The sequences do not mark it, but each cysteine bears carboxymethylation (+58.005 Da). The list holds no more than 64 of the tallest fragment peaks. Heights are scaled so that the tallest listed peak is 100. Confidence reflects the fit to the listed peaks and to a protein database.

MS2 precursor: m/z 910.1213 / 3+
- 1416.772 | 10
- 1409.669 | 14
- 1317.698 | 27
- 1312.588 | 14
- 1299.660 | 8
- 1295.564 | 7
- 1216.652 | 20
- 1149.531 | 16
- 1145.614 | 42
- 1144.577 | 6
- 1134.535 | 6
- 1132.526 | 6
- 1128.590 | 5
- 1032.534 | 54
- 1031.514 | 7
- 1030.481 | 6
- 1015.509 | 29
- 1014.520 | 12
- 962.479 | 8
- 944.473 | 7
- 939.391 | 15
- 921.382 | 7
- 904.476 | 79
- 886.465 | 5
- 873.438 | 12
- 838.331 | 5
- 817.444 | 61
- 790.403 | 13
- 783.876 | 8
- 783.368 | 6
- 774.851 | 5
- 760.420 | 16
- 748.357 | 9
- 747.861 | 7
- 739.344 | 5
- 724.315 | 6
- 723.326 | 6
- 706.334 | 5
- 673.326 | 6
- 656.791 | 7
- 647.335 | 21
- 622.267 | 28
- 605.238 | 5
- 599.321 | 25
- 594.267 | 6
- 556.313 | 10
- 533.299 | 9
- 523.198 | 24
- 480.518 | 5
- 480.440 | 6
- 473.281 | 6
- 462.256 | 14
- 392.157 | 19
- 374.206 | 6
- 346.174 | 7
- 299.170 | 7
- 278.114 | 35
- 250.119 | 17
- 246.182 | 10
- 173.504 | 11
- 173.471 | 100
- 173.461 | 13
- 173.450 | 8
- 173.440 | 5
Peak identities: y2 +VK 246.182; y4 +SE 462.256; y5 +A 533.299; y6 +N 647.335; y7 +I 760.420; y8 +G 817.444; y9 +S 904.476; y10 +Q 1032.534; y11 +L 1145.614; y12 +A 1216.652; y13 +T 1317.698; y14 +V 1416.772; b2 +NY 278.114; b3 +N 392.157; b4 +M 523.198; b5 +V 622.267; b8 +TDT 939.391; b10 +PL 1149.531; b11 +Y 1312.588; y9-H2O 886.465; y10-H2O 1014.520; y10-NH3 1015.509; y11-NH3 1128.590; b5-NH3 605.238; b8-H2O 921.382; b11-NH3 1295.564; a2 250.119; int INA 299.170; int PLY 374.206
Possible sequences:
* NYNMVTDTPLYVTALQSGINASEVK (0.99)
Modifications: none | Molecular formula: C119H190N30O41S | Monoisotopic mass: 2727.3425 Da | Mass error: -0.2 ppm | Explained intensity: 62% | Cleavages seen: 18 of 24 | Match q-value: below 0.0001 | Measured neutral mass: 2727.342 Da

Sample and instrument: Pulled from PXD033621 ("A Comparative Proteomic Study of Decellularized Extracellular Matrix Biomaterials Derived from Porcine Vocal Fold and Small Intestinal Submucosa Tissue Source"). This sample is of Sus scrofa origin. Cleavage enzyme: trypsin. Measurements were performed with Orbitrap Fusion as the instrument.